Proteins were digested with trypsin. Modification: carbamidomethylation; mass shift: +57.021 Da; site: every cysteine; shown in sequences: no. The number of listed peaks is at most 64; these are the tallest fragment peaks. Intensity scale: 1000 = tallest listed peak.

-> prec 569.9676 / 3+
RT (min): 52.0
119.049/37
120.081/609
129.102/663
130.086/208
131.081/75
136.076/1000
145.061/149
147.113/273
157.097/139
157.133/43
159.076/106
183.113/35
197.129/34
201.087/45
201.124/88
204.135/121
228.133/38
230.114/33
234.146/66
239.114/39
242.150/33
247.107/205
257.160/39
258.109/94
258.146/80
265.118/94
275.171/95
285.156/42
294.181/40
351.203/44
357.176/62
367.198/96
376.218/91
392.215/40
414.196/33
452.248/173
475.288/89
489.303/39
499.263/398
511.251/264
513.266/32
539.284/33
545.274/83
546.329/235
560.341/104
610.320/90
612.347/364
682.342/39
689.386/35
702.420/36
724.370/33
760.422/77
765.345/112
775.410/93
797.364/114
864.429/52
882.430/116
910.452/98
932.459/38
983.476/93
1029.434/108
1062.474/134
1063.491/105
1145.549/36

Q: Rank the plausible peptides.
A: GVQEVVLTGTNVGSYGK
How sure: 0.99

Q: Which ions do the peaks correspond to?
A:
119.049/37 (n/a)
120.081/609 (n/a)
129.102/663 (a2)
130.086/208 (y1-NH3)
131.081/75 (int. TG-CO)
136.076/1000 (immonium Y)
145.061/149 (int. GS)
147.113/273 (y1)
157.097/139 (b2)
157.133/43 (n/a)
159.076/106 (int. TG)
183.113/35 (n/a)
197.129/34 (n/a)
201.087/45 (n/a)
201.124/88 (n/a)
204.135/121 (y2)
228.133/38 (int. VQ)
230.114/33 (int. QE-CO)
234.146/66 (n/a)
239.114/39 (n/a)
242.150/33 (n/a)
247.107/205 (n/a)
257.160/39 (a3)
258.109/94 (int. QE)
258.146/80 (n/a)
265.118/94 (n/a)
275.171/95 (n/a)
285.156/42 (b3)
294.181/40 (n/a)
351.203/44 (n/a)
357.176/62 (int. VQE)
367.198/96 (y3)
376.218/91 (n/a)
392.215/40 (n/a)
414.196/33 (b4)
452.248/173 (n/a)
475.288/89 (n/a)
489.303/39 (n/a)
499.263/398 (n/a)
511.251/264 (y5)
513.266/32 (b5)
539.284/33 (n/a)
545.274/83 (n/a)
546.329/235 (n/a)
560.341/104 (n/a)
610.320/90 (y6)
612.347/364 (n/a)
682.342/39 (n/a)
689.386/35 (n/a)
702.420/36 (n/a)
724.370/33 (y7)
760.422/77 (n/a)
765.345/112 (n/a)
775.410/93 (n/a)
797.364/114 (n/a)
864.429/52 (y9-H2O)
882.430/116 (y9)
910.452/98 (n/a)
932.459/38 (n/a)
983.476/93 (y10)
1029.434/108 (n/a)
1062.474/134 (n/a)
1063.491/105 (n/a)
1145.549/36 (n/a)

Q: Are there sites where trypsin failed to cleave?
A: None present.